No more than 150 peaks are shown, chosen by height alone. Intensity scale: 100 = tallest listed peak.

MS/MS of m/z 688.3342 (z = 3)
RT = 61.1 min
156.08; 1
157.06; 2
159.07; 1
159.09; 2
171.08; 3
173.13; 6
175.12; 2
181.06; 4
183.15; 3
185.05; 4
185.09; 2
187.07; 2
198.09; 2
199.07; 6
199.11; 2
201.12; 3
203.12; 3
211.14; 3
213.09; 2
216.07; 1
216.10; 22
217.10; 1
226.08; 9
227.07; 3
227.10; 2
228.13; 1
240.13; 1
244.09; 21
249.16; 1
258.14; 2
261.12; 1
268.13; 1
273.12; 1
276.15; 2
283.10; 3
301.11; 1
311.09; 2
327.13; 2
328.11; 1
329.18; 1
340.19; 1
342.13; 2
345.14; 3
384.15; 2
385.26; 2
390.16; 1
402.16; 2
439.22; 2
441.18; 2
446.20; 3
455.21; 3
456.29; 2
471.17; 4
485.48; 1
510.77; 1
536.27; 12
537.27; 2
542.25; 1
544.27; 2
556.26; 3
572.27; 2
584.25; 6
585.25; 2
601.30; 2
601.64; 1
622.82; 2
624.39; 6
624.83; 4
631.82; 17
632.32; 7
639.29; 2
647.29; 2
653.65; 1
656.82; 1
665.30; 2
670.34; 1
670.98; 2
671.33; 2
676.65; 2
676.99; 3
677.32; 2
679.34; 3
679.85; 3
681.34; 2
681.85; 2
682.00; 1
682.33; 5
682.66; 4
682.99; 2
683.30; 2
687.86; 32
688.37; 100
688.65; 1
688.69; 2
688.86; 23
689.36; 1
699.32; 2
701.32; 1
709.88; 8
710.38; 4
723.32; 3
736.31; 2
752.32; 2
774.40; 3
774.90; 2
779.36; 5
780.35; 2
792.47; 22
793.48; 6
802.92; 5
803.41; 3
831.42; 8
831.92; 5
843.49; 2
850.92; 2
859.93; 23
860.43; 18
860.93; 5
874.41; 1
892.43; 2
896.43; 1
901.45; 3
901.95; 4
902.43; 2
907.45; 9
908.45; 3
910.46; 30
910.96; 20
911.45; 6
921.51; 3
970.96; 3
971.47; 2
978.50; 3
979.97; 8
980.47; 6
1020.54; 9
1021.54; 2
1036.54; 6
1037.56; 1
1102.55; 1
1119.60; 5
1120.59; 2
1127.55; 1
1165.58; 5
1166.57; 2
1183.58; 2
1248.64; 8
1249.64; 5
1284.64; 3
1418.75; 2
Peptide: NETGGGEGIEVLKNEPYEK, 0.99
Elemental formula: C88H139N23O34; Precursor mass error: -2.3 ppm; Bonds covered: 15 of 18; Protein match: Phosphatidylinositol transfer protein beta isoform (Pitpnb, A0A8C2LMD0); Taxon: Cricetulus griseus; Order not shown by the fragments: N1-E2, G8-I9, E18-K19
Fragment ions: 276.15 y2, 439.22 y3, 536.27 y4, 665.30 y5, 779.36 y6, 907.45 y7, 1020.54 y8, 510.77 y8++, 1119.60 y9, 1248.64 y10, 624.83 y10++, 1418.75 y12, 709.88 y12++, 774.40 y13++, 802.92 y14++, 831.42 y15++, 859.93 y16++, 910.46 y17++, 244.09 b2, 345.14 b3, 402.16 b4, 1284.64 b13, 258.14 y2-H2O, 850.92 y16-H2O++, 901.45 y17-H2O++, 901.95 y17-NH3++, 226.08 b2-H2O, 227.07 b2-NH3, 327.13 b3-H2O, 328.11 b3-NH3, 384.15 b4-H2O, 441.18 b5-H2O, 216.10 a2, 682.33 prec-H2O+++, 159.07 internal TG, 187.07 internal GE, 199.11 internal EP-CO, 227.10 internal EP, 261.12 internal PY, 273.12 internal TGGG, 301.11 internal GGGE, 390.16 internal EPY, 217.10 a2 isotope, 537.27 y4 isotope, 710.38 y12++ isotope, 774.90 y13++ isotope, 831.92 y15++ isotope, 860.43 y16++ isotope, 860.93 y16++ 2nd isotope, 908.45 y7 isotope, 910.96 y17++ isotope, 1021.54 y8 isotope, 1120.59 y9 isotope, 1249.64 y10 isotope

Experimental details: This one is from Cricetulus griseus. Sample conditions: strain: CHO-K1 (monoclonal antibody producing); material: cells; medium: SFM-II; treatment: 37 °C (no shift). Digestion protease: trypsin. MS2 spectra: HCD, acquired on Orbitrap Eclipse.